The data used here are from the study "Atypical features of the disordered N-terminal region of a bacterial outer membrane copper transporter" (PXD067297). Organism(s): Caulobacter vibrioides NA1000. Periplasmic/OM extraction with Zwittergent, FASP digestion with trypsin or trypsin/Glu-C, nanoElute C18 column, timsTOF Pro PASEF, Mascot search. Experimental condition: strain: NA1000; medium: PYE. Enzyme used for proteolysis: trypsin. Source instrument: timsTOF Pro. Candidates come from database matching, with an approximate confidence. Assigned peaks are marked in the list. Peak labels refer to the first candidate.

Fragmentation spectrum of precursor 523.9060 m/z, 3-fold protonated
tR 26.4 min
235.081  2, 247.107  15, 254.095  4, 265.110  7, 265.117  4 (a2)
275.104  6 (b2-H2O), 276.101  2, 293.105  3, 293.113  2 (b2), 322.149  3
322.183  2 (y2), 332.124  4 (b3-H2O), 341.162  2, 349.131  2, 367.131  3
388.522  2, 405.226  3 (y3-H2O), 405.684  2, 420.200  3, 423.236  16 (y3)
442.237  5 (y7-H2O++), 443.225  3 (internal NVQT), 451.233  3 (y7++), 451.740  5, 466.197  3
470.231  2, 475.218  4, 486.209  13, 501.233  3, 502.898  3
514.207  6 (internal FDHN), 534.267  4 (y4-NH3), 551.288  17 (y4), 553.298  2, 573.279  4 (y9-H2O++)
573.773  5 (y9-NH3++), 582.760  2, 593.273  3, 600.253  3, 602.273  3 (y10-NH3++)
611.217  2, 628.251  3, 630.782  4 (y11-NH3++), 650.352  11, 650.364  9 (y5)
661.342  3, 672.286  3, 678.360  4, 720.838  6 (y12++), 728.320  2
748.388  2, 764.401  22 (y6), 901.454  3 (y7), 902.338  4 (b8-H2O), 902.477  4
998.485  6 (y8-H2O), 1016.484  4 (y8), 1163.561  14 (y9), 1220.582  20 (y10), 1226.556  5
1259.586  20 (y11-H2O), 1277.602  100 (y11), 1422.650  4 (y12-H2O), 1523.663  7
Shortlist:
- EYGGFDHNVQTFR (99%)
Calculated monoisotopic mass: 1568.7008 Da | Error: -2.9 ppm | Explained intensity: 68% | Cleavages seen: 11 of 12 | Protein: Deoxyguanosinetriphosphate triphosphohydrolase-like protein (CCNA_02087, B8GX62)